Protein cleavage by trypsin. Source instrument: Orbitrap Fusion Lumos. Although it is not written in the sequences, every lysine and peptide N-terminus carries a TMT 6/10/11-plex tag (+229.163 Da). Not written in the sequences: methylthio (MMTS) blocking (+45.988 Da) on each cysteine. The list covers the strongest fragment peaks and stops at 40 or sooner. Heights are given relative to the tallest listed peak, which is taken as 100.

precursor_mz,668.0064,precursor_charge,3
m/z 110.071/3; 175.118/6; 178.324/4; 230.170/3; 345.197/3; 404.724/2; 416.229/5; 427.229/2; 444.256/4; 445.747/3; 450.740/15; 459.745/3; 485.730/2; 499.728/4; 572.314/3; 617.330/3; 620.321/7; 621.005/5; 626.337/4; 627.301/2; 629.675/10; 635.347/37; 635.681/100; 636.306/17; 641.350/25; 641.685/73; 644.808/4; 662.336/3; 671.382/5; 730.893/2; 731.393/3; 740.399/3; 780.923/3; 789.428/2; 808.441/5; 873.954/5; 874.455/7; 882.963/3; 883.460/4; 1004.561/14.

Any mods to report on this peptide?
Yes. Modification(s): phosphorylation on S6.

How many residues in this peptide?
The peptide is 15 residues long.

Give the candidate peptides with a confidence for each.
DTTQRS[Phospho]PVHVQPTAR
Certainty: confident

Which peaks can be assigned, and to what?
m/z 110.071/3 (imm(H)); 175.118/6 (y1); 178.324/4 (unassigned); 230.170/3 (tag ion); 345.197/3 (b1); 404.724/2 (y7(2+)); 416.229/5 (b5(2+)); 427.229/2 (y4-NH3); 444.256/4 (y4); 445.747/3 (y8-NH3(2+)); 450.740/15 (b6-H3PO4(2+)); 459.745/3 (unassigned); 485.730/2 (unassigned); 499.728/4 (b6(2+)); 572.314/3 (y5); 617.330/3 (b9-H3PO4(2+)); 620.321/7 (unassigned); 621.005/5 (unassigned); 626.337/4 (unassigned); 627.301/2 (unassigned); 629.675/10 (unassigned); 635.347/37 (prec-H3PO4(3+)); 635.681/100 (unassigned); 636.306/17 (unassigned); 641.350/25 (unassigned); 641.685/73 (unassigned); 644.808/4 (unassigned); 662.336/3 (prec-NH3(3+)); 671.382/5 (y6); 730.893/2 (b11-H3PO4(2+)); 731.393/3 (b11-H3PO4(2+) 13C); 740.399/3 (unassigned); 780.923/3 (unassigned); 789.428/2 (unassigned); 808.441/5 (y7); 873.954/5 (unassigned); 874.455/7 (unassigned); 882.963/3 (unassigned); 883.460/4 (unassigned); 1004.561/14 (y9).

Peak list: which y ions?
y1, y4, y5, y6, y7 and y9.

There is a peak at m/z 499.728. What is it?
Identity of m/z 499.728: b6(2+) - the first 6 residues (DTTQRS), charge 2+.

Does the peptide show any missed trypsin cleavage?
The sequence shows 1: after R5.

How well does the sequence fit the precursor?
Since the calculated m/z is 668.0071, the error works out to -1.1 ppm.